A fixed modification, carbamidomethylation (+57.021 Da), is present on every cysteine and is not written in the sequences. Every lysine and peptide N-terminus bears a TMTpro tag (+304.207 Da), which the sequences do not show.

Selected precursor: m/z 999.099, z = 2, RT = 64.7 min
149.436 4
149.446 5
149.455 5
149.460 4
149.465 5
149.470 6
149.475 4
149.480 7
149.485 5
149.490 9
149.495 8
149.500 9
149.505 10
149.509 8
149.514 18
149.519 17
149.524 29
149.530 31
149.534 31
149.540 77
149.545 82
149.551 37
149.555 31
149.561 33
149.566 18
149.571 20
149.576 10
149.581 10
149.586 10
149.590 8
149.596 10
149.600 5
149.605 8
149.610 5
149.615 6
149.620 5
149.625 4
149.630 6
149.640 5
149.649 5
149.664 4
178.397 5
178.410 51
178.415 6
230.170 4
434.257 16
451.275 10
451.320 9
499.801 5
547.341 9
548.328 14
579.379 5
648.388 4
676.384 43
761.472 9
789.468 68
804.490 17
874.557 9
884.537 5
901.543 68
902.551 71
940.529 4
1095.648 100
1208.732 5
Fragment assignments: 434.26: b1, 451.32: y1, 499.80: y6^2+, 547.34: b2, 548.33: y7^2+, 579.38: y2, 648.39: a3, 676.38: b3, 761.47: a4, 789.47: b4, 804.49: y4, 874.56: a5, 884.54: b5-H2O, 901.54: y5, 902.55: b5, 1095.65: y7, 1208.73: y8
Interpretation: ELELLPPPPQQK [0.99]
Modified residues: only the fixed ones | Elemental formula: C80[13C]14H155N17[15N]4O25 | Calculated mass: 1996.1854 Da | Share of listed intensity explained: 40% | Bond coverage: 10 of 11 | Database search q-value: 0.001 | Protein match: Crooked neck-like protein 1 (CRNKL1, Q9BZJ0) | Precursor neutral mass: 1996.183 Da

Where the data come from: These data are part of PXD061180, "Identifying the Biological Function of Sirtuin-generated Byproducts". The sample originates from Homo sapiens. Sample details: strain: HCT116; material: cell lysate; extract: soluble fraction after 48-58 °C heat gradient; multiplexed treatments: water control, O-acetyl-ADP-ribose, ADP-ribose, nicotinamide, NAD, AMP (1 mM each). The digestion used trypsin. Fragmentation by HCD; spectra measured on Orbitrap Fusion Lumos.